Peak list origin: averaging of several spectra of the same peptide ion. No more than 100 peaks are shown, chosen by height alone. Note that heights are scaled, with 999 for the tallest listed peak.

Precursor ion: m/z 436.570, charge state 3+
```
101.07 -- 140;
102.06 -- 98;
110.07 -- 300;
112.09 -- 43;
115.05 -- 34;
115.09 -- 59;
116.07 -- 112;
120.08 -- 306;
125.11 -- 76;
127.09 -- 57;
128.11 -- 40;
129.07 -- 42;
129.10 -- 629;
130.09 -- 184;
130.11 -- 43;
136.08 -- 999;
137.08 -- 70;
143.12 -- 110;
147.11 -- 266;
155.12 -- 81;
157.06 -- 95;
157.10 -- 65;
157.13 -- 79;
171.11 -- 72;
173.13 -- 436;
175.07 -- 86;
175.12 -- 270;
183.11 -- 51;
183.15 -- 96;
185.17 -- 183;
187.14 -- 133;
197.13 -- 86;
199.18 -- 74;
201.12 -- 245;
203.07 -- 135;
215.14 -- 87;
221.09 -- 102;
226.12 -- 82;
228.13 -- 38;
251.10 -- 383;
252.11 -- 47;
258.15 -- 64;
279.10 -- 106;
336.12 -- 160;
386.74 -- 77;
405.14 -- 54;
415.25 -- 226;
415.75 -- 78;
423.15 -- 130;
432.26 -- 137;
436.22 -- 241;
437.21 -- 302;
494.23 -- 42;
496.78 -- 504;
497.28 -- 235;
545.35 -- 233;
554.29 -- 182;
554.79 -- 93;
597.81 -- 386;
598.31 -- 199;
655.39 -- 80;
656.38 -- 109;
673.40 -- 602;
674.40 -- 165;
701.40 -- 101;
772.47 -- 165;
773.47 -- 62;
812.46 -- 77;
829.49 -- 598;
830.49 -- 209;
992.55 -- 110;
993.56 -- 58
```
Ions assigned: 147.11 = y1 +K, 432.26 = y3 +RE, 545.35 = y4 +L, 673.40 = y5 +Q, 772.47 = y6 +V, 386.74 = y6(2+), 829.49 = y7 +G, 415.25 = y7(2+), 992.55 = y8 +Y, 496.78 = y8(2+), 554.29 = y9(2+) +D, 597.81 = y10(2+) +S, 201.12 = b2 +LS, 129.10 = y1-18, 130.09 = y1-17, 258.15 = y2-18, 655.39 = y5-18, 656.38 = y5-17, 812.46 = y7-17, 183.11 = b2-18, 173.13 = a2, 157.10 = int. GV, 175.07 = int. SD-28, 203.07 = int. SD, 221.09 = int. YG, 228.13 = int. VQ, 251.10 = int. DY-28, 279.10 = int. DY, 336.12 = int. DYG, 423.15 = int. SDYG, 101.07 = Imm-Q, 102.06 = Imm-E, 112.09 = Imm-R-17, 136.08 = Imm-Y, 130.11 = y1-18 iso1, 137.08 = Imm-Y iso1, 252.11 = int. DY-28 iso1, 415.75 = y7(2+) iso1, 497.28 = y8(2+) iso1, 554.79 = y9(2+) iso1, 598.31 = y10(2+) iso1, 674.40 = y5 iso1, 773.47 = y6 iso1, 830.49 = y7 iso1, 993.56 = y8 iso1
What it could be:
#1 LSDYGVQLREK (confident)
Mods: none; Explained intensity: 74%; Source protein: Small ribosomal subunit protein uS4 (rpsD, P0A7V8); Position in protein: 48-58; Taxon: Escherichia coli

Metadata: Biological source: Escherichia coli. The spectra were recorded with HCD fragmentation.